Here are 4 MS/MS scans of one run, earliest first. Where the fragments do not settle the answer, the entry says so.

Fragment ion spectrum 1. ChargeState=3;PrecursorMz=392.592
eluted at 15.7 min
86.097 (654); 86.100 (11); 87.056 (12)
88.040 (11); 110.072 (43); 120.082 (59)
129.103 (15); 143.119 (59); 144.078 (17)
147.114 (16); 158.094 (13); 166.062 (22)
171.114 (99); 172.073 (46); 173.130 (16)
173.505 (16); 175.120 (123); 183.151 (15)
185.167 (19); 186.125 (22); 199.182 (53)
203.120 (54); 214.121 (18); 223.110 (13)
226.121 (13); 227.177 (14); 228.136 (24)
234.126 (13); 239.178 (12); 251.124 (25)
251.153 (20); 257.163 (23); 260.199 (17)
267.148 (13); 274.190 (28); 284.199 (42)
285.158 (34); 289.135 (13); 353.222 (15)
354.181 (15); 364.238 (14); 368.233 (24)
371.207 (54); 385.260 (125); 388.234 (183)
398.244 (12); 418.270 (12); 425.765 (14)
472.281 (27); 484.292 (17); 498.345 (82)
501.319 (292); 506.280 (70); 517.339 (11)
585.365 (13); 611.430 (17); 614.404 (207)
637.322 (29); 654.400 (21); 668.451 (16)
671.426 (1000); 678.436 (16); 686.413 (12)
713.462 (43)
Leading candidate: VLIHPVVGLTK
Conf.: more likely than not, 65%
Fragment assignments:
| m/z | ion |
|---|---|
| 86.10 | immonium L/I |
| 110.07 | immonium H |
| 129.10 | y(1)-H2O |
| 147.11 | y(1) |
| 185.17 | a(2) |
| 353.22 | int. PVVG |
| 364.24 | int. LIH |
| 418.27 | y(4) |
| 425.77 | y(8)^2+ |
| 517.34 | y(5) |
| 713.46 | y(7) |

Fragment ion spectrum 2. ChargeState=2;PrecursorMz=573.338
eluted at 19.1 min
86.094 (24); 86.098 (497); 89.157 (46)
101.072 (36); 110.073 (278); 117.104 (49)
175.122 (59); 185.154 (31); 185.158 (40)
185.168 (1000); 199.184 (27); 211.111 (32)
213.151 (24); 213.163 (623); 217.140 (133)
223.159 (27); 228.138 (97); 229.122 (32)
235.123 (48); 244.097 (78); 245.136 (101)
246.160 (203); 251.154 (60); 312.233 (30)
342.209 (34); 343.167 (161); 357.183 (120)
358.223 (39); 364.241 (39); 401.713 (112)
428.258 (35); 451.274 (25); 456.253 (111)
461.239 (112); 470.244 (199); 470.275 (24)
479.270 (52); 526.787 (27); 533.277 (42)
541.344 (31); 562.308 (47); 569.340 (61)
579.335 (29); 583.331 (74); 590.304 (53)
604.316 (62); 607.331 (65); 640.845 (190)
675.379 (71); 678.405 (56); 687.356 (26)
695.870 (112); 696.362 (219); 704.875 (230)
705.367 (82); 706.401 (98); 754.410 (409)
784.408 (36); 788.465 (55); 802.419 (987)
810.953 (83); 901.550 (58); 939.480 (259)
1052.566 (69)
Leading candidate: MLLISSSGPIK
Conf.: less likely, 25%
Fragment assignments:
| m/z | ion |
|---|---|
| 86.10 | immonium L/I |
| 217.14 | a(2) |
| 245.14 | b(2) |
| 358.22 | b(3) |
| 451.27 | y(9)^2+ |
| 675.38 | y(7) |
| 788.47 | y(8) |
| 901.55 | y(9) |

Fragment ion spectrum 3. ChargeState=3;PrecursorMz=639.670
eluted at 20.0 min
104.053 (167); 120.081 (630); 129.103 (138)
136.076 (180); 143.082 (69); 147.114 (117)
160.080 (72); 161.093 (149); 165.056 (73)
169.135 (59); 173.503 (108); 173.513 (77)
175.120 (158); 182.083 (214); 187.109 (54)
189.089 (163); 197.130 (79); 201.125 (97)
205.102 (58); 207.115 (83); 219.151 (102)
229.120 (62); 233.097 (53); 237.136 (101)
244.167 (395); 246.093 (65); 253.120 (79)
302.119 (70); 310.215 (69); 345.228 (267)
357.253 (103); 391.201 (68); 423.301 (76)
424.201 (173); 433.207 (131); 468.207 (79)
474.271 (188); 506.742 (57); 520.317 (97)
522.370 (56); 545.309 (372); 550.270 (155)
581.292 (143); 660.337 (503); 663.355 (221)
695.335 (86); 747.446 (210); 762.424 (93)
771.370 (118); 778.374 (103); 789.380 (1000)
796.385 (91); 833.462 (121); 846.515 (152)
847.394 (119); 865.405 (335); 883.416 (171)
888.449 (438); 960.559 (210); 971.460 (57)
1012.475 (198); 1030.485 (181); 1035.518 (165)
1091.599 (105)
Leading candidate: MTAEKPDPTLAVICGAATK
Conf.: highly likely, 90%
Explained intensity: 12%
Fragment assignments:
| m/z | ion |
|---|---|
| 104.05 | immonium M |
| 129.10 | y(1)-H2O |
| 147.11 | y(1) |
| 187.11 | y(4)-NH3^2+ |
| 205.10 | a(2) |
| 233.10 | b(2) |
| 550.27 | y(6) |
| 663.36 | y(7) |
| 762.42 | y(8) |
| 833.46 | y(9) |
| 971.46 | b(9) |

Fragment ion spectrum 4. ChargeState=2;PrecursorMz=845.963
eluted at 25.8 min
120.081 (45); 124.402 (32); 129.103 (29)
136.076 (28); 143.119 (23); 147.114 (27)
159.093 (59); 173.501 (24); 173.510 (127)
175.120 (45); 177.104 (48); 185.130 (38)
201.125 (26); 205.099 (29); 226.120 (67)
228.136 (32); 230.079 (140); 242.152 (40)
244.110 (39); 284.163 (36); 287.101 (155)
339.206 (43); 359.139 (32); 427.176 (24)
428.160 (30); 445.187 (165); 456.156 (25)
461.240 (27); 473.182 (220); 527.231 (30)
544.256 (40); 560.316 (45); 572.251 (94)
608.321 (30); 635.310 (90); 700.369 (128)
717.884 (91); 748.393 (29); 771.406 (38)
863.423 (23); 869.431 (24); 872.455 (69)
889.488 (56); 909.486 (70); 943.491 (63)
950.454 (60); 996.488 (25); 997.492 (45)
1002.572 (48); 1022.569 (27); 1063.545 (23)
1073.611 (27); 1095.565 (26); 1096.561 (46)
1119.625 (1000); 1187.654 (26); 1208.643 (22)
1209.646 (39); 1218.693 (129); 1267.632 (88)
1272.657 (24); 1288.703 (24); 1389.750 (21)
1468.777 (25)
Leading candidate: STITTNAIMLNVLGDK
Conf.: highly likely, 90%
Explained intensity: 8%
Fragment assignments:
| m/z | ion |
|---|---|
| 129.10 | y(1)-H2O |
| 147.11 | y(1) |
| 284.16 | b(3)-H2O |
| 872.46 | y(8)-NH3 |
| 889.49 | y(8) |
| 1002.57 | y(9) |
| 1073.61 | y(10) |
| 1187.65 | y(11) |
| 1288.70 | y(12) |
| 1389.75 | y(13) |

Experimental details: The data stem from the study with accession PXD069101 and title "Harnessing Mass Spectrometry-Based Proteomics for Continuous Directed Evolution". The sample was taken from Saccharomyces cerevisiae. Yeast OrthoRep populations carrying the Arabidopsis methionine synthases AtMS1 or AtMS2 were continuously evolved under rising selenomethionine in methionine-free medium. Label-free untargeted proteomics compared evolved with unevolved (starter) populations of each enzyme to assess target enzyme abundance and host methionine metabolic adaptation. Conditions of this sample: method: nano C18 LC, Orbitrap Fusion DDA, label-free. Protease used: trypsin. The experiment used HCD for fragmentation.